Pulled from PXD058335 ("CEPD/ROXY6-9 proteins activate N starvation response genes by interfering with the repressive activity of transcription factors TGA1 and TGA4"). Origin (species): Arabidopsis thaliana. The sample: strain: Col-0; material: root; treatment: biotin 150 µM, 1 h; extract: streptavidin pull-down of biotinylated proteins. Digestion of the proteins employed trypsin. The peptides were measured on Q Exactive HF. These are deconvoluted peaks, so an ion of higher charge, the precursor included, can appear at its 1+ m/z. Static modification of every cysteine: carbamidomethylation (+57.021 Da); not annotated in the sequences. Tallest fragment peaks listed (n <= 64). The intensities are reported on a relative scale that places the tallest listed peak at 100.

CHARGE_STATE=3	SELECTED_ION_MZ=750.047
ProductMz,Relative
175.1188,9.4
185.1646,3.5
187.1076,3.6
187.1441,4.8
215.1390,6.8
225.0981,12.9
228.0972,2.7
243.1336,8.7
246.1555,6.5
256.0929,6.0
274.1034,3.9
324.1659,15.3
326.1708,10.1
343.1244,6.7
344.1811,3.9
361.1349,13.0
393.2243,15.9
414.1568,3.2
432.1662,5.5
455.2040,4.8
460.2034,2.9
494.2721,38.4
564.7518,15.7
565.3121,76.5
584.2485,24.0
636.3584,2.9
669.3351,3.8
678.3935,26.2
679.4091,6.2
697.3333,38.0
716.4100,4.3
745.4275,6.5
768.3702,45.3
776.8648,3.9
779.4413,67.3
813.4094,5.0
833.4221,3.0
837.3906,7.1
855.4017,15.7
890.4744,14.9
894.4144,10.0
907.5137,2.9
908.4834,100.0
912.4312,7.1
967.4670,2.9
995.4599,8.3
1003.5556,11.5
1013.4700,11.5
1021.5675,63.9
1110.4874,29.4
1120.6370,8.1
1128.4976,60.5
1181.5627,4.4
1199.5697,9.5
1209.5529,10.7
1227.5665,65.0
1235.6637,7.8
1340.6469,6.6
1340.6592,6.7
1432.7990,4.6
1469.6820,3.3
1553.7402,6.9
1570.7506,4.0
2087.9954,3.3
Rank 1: SHVMEIASGTDVIETLATFAR [near certain]
Matched intensity: 91%
Cleavages seen: 19 of 20
Order taken from the database: S1-H2
Interpreted peaks: y(1) (175.1188); int(TL-28) (187.1441); int(TL) (215.1390); b(2) (225.0981); int(EI) (243.1336); y(2) (246.1555); int(GTD-18) (256.0929); int(GTD) (274.1034); b(3) (324.1659); int(IET-18) (326.1708); int(IET) (344.1811); int(SGTD) (361.1349); y(3) (393.2243); b(4) (455.2040); y(4) (494.2721); b(11)(2+) (564.7518); y(5) (565.3121); b(5) (584.2485); a(6) (669.3351); y(6) (678.3935); b(6) (697.3333); b(7) (768.3702); b(15)-18(2+) (776.8648); y(7) (779.4413); b(8)-18 (837.3906); b(8) (855.4017); y(8)-18 (890.4744); b(9)-18 (894.4144); y(8) (908.4834); b(9) (912.4312); b(10)-18 (995.4599); y(9)-18 (1003.5556); b(10) (1013.4700); y(9) (1021.5675); b(11)-18 (1110.4874); y(10) (1120.6370); b(11) (1128.4976); a(12) (1199.5697); b(12)-18 (1209.5529); b(12) (1227.5665); y(11) (1235.6637); b(13) (1340.6469); b(14) (1469.6820); b(15) (1570.7506)